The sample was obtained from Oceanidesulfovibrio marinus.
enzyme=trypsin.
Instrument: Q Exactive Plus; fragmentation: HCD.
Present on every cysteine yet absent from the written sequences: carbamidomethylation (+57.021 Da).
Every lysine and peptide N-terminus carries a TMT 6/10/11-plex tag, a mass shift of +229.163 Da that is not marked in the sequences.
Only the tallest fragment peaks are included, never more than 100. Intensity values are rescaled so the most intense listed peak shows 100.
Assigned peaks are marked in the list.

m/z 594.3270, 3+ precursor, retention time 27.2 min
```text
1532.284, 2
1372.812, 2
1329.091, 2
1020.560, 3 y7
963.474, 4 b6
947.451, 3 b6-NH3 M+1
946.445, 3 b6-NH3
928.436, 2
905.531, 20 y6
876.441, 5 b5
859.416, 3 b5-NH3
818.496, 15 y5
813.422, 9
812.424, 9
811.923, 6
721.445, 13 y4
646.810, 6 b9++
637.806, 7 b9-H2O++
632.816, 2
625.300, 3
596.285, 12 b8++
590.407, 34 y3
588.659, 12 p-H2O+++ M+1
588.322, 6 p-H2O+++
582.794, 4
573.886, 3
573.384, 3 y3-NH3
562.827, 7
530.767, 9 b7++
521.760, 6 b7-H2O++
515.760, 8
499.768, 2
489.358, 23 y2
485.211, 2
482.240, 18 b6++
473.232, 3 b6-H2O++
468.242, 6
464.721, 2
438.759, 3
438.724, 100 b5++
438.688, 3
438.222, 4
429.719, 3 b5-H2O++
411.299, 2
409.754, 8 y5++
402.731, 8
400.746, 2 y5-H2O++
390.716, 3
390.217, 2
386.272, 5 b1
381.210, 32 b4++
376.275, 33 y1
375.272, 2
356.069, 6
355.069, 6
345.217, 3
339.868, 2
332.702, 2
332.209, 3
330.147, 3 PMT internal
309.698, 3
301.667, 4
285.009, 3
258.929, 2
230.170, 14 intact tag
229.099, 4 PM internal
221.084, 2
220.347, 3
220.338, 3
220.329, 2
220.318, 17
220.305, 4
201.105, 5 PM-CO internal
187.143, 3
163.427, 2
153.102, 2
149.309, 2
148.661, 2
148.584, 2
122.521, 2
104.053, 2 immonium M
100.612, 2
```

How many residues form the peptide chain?
11 amino acid residues.

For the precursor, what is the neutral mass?
1779.959 Da, obtained as 3 × (m/z − 1.00728).

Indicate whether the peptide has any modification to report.
No, there is none to report.

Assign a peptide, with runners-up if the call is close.
1) RPYDDSPMTLK (confident)

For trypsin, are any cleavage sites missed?
None.